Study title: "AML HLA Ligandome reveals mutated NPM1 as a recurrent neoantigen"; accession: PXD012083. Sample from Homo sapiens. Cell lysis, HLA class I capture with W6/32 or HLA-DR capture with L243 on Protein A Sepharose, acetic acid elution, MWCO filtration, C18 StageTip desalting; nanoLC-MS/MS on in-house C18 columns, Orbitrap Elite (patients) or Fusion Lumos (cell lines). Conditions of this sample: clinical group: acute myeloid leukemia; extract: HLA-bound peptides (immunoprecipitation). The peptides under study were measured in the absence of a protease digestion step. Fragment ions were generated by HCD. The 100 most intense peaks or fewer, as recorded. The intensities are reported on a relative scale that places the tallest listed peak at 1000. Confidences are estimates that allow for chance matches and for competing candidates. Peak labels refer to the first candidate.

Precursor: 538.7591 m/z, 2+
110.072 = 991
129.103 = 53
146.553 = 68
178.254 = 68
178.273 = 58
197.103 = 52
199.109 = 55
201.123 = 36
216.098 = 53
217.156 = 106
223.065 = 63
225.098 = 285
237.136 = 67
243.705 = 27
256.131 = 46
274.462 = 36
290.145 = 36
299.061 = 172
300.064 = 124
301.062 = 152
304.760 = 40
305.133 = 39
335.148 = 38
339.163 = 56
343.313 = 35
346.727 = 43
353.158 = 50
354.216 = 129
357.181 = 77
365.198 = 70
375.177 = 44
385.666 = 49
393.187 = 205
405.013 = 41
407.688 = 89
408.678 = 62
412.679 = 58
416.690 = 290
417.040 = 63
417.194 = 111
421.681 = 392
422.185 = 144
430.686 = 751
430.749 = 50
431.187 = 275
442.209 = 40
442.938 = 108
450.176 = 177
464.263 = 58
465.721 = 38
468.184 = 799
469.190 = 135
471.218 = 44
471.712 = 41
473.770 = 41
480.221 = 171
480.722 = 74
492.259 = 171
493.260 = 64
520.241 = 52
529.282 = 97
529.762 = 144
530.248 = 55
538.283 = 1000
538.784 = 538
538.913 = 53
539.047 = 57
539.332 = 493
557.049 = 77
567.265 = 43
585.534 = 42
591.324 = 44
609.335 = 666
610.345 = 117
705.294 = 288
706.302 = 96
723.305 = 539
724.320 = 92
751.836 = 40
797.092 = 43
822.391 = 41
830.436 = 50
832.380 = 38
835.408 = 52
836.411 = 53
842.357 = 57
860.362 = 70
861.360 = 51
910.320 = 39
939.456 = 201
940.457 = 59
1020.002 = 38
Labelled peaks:
| m/z | ion |
|---|---|
| 217.156 | y2 +VV |
| 354.216 | y3 +H |
| 609.335 | y6 +PGT |
| 939.456 | y9 +SQD |
| 225.098 | b2 +HS |
| 353.158 | b3 +Q |
| 468.184 | b4 +D |
| 723.305 | b7 +PGT |
| 860.362 | b8 +H |
| 430.686 | b8++ |
| 480.221 | b9++ +V |
| 591.324 | y6-H2O |
| 335.148 | b3-H2O |
| 450.176 | b4-H2O |
| 705.294 | b7-H2O |
| 842.357 | b8-H2O |
| 421.681 | b8-H2O++ |
| 471.218 | b9-H2O++ |
| 471.712 | b9-NH3++ |
| 197.103 | a2 |
| 530.248 | parent-NH3++ |
| 216.098 | internal SQ |
| 237.136 | internal HV |
| 256.131 | internal PGT |
| 393.187 | internal PGTH |
| 492.259 | internal PGTHV |
| 110.072 | imm. H |
| 422.185 | b8-H2O++ iso1 |
| 431.187 | b8++ iso1 |
| 469.190 | b4 iso1 |
| 480.722 | b9++ iso1 |
| 493.260 | internal PGTHV iso1 |
| 706.302 | b7-H2O iso1 |
| 861.360 | b8 iso1 |
| 940.457 | y9 iso1 |
Shortlist: {"HSQDPGTHVV": "confident, 99%"}
PTMs: none | Error: -1.0 ppm | Matched intensity: 57% | Taxon: Homo sapiens | Measured neutral mass: 1075.504 Da | Residues whose order the peaks leave open: P5-T7